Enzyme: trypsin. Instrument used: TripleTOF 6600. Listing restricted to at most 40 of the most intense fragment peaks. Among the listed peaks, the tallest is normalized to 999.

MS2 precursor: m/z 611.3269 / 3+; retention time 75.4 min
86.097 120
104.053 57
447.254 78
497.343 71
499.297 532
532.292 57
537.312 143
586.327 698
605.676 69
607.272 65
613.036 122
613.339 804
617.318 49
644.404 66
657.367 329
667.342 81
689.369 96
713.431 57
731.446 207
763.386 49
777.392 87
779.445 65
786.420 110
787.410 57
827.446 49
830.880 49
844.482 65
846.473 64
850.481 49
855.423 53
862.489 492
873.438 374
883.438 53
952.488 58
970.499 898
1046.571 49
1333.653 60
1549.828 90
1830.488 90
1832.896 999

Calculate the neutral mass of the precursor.
1830.959 Da, obtained as 3 × (m/z − 1.00728).

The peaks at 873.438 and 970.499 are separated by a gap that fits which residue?
The gap comes to 97.061. The residue that fits is proline (P), residue mass 97.053.

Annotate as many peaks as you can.
499.297 y4 | 586.327 y5 +S | 657.367 y6 +A | 786.420 y7 +E | 873.438 y8 +S | 970.499 y9 +P | 497.343 b5 | 644.404 b6 +F | 731.446 b7 +S | 862.489 b8 +M | 1046.571 b10 +PS | 667.342 b13++ +EAS | 855.423 y8-H2O | 952.488 y9-H2O | 713.431 b7-H2O | 844.482 b8-H2O | 86.097 L/I immonium | 104.053 M immonium

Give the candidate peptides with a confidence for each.
1. AKIALFSMPSEASPVQR [almost certain, 99%]

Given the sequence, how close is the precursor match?
The calculated value is m/z 611.3293, and the resulting error is -4.0 ppm.

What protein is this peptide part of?
Aminoglycoside phosphotransferase domain-containing protein (PS683_04253, A0A5E6MX03), residues 297 to 313; it is shared, with other genes numbering 1.

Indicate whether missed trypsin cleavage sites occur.
missed=1; after K2.